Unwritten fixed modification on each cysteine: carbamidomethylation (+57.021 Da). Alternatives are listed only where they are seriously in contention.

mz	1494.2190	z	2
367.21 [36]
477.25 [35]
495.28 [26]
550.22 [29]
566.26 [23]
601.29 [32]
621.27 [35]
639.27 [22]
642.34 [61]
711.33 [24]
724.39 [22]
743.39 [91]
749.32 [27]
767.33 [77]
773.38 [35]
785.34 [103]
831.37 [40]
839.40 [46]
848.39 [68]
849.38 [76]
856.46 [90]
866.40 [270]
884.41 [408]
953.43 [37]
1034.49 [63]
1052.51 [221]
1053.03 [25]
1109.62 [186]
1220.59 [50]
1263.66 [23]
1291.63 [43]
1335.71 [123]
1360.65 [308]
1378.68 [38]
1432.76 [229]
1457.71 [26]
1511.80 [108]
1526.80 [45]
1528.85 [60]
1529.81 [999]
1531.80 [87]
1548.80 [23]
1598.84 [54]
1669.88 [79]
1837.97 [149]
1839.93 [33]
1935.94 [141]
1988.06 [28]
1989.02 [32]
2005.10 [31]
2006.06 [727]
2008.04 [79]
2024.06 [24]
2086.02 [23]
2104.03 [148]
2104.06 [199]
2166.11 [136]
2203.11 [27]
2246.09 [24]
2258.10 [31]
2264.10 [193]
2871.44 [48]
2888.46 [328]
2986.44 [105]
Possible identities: unidentified
Neutral mass: 2986.423 Da

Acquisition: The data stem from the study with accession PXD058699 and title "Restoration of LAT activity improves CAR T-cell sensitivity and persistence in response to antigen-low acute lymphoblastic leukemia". Material from Homo sapiens was analysed. Enzymatic digestion was performed using trypsin. Instrument of acquisition: Q Exactive HF-X. Fragment peaks have been charge-reduced to 1+ wherever their charge could be determined.